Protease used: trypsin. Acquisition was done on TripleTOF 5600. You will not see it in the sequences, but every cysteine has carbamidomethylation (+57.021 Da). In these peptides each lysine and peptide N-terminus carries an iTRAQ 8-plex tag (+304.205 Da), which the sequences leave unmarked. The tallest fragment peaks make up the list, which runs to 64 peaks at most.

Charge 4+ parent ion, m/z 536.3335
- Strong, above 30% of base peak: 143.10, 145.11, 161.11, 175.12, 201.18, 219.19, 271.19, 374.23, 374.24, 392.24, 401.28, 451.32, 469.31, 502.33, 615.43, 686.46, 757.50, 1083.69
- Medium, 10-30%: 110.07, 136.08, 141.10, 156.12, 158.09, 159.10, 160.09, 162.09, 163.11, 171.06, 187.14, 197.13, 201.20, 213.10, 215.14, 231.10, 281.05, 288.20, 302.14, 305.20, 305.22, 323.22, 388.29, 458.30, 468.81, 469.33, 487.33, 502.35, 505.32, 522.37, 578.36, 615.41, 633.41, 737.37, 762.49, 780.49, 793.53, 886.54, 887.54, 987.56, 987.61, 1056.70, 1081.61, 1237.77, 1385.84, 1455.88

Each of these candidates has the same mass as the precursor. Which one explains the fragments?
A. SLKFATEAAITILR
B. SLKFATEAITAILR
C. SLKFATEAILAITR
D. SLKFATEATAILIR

Selected: A, SLKFATEAAITILR.

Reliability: 0.99
Explained peaks: 158.09 is y1-NH3, 175.12 is y1, 288.20 is y2, 392.24 is b1, 401.28 is y3, 469.31 is b3^2, 487.33 is b2-H2O, 502.33 is y4, 505.32 is b2, 578.36 is b5^2, 615.43 is y5, 686.46 is y6, 757.50 is y7, 886.54 is y8, 1385.84 is b7